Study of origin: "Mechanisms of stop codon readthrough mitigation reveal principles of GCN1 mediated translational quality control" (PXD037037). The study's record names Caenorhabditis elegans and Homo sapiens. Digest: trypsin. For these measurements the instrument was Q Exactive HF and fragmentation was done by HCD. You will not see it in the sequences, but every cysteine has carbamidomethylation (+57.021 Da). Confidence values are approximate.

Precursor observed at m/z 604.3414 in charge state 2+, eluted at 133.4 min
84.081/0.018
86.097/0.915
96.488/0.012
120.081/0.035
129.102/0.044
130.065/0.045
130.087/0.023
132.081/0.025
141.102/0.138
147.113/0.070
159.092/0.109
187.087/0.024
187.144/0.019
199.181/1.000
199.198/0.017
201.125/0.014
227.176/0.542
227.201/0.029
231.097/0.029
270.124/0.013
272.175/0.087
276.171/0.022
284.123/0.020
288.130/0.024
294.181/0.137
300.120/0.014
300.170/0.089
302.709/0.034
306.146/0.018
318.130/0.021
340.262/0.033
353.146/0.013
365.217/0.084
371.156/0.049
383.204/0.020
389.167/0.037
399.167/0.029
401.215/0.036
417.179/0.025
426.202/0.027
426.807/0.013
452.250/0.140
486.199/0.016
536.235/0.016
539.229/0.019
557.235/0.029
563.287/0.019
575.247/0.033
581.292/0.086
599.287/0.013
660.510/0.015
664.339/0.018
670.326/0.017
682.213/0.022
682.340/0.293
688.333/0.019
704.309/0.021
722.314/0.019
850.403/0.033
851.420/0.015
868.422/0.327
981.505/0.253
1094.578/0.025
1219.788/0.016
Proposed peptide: LIIWTESAFK (prob. 99%)
Modifications: none; Matched intensity: 84%; Cleavages seen: 8 of 9; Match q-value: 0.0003; Protein: Large ribosomal subunit protein uL4 (rpl-4, O02056); Residues: 248-257; Protein's organism: Caenorhabditis elegans; Measured neutral mass: 1206.668 Da; Order taken from the database: none
Fragment ions:
- 199.181: a2
- 86.097: immonium L/I
- 227.176: b2
- 868.422: y7
- 682.340: y6
- 981.505: y8
- 452.250: y4
- 294.181: y2
- 159.092: immonium W
- 300.170: int(IW)
- 272.175: int(IW-CO)
- 581.292: y5
- 365.217: y3
- 147.113: y1
- 129.102: y1-H2O
- 389.167: int(TESA)
- 120.081: immonium F
- 340.262: b3
- 850.403: y7-H2O
- 231.097: int(TE)
- 399.167: int(WTE-H2O)
- 426.202: y7-NH3++
- 417.179: int(WTE)
- 130.087: y1-NH3
- 276.171: y2-H2O
- 318.130: int(TES)
- 563.287: y5-H2O
- 306.146: int(SAF)
- 84.081: immonium K-NH3
- 300.120: int(TES-H2O)